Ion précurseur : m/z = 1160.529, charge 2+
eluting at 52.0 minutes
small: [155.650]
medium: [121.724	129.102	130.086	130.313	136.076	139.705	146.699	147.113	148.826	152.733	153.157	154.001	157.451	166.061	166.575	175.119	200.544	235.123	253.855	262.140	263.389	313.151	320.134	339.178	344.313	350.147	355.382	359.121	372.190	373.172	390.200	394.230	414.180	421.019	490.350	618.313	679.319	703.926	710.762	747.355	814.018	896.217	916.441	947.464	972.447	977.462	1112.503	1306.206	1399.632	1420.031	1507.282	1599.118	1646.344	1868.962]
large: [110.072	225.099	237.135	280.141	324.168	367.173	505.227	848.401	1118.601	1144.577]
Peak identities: {"147.113": "y(1)+ +K", "262.140": "y(2)+ +D", "390.200": "y(3)+ +Q", "505.227": "y(4)+ +D", "618.313": "y(5)+ +I", "747.355": "y(6)+ +E", "848.401": "y(7)+ +T", "947.464": "y(8)+ +V", "280.141": "b(2)+ +(carb)-VH", "367.173": "b(3)+ +S", "679.319": "b(7)+", "129.102": "y(1)-H2O+", "130.086": "y(1)-NH3+", "372.190": "y(3)-H2O+", "373.172": "y(3)-NH3+", "339.178": "a(3)+", "225.099": "HS internal", "313.151": "PSGA internal", "359.121": "DQD internal", "110.072": "immonium H", "136.076": "immonium Y"}
Candidate: (carb)-VHSPSGALEEC(cam)YVTEIDQDK
Confidence: 0.99
Modified residues: carbamylation on the N-terminus and carbamidomethylation on C11 | Molecular formula: C97H150N26O38S | Calculated monoisotopic mass: 2319.0325 Da | Precursor neutral mass: 2319.043 Da

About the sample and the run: The biological source of the sample is Homo sapiens. Protein digestion was performed with trypsin. Fragmentation type: HCD.